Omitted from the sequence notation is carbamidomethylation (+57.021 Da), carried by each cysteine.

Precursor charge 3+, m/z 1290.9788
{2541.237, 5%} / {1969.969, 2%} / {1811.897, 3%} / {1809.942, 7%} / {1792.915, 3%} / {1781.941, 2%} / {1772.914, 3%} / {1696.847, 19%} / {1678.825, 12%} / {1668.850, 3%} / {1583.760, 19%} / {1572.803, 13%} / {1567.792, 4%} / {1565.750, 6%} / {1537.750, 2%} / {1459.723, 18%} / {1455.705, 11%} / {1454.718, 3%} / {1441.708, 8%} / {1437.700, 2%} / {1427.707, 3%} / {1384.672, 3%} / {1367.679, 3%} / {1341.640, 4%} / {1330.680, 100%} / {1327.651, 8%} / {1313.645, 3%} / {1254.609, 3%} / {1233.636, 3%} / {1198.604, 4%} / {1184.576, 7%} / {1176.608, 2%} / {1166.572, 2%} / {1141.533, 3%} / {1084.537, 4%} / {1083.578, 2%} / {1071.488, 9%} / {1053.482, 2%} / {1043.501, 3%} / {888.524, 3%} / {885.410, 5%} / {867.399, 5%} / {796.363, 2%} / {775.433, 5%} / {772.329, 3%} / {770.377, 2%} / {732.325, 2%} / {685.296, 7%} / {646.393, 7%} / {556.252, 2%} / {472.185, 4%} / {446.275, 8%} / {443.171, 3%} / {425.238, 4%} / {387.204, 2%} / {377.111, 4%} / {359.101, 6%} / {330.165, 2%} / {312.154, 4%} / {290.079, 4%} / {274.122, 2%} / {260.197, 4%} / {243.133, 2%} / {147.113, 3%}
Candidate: ELSLAGNELRDEGAQLLCESLLEPGCQLESLWIK, near certain
Precursor mass error: -0.9 ppm | Matched intensity: 81% | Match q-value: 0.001 | From protein: Ribonuclease inhibitor (Rnh1, A0A061IDQ0) | Position in protein: 321-354 | Organism: Cricetulus griseus
Assignments:
m/z 1330.680: y11
m/z 1696.847: b16
m/z 1583.760: b15
m/z 1459.723: y12
m/z 1572.803: y13
m/z 1678.825: b16-H2O
m/z 1455.705: b14
m/z 1327.651: b12
m/z 446.275: y3
m/z 1441.708: y12-H2O
m/z 1809.942: b17
m/z 685.296: internal PGCQLE
m/z 646.393: y5
m/z 1565.750: b15-H2O
m/z 359.101: internal CES-H2O
m/z 2541.237: b23
m/z 775.433: y6
m/z 290.079: internal CE
m/z 377.111: internal CES
m/z 1198.604: b11
m/z 425.238: b4-H2O
m/z 260.197: y2
m/z 312.154: b3-H2O
m/z 1792.915: b17-NH3
m/z 1313.645: y11-NH3
m/z 1384.672: b13
m/z 888.524: y7
m/z 443.171: internal PGCQ
m/z 1668.850: y14-NH3
m/z 1427.707: a14
m/z 147.113: y1
m/z 1233.636: y10
m/z 1772.914: y15
m/z 1969.969: b18
m/z 1781.941: a17
m/z 243.133: b2
m/z 1176.608: y9
m/z 274.122: internal LC
m/z 556.252: internal PGCQL
m/z 330.165: b3
m/z 1083.578: b10
m/z 387.204: internal LLC
m/z 1437.700: b14-H2O

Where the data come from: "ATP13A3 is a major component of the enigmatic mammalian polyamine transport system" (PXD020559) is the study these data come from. Taxon: Cricetulus griseus. The sample: strain: CHO cells; material: cells; extract: membrane fraction. The proteins underwent trypsin digestion. Spectrometer: Q Exactive HF. Charge deconvolution was applied to those fragments whose charge was readable.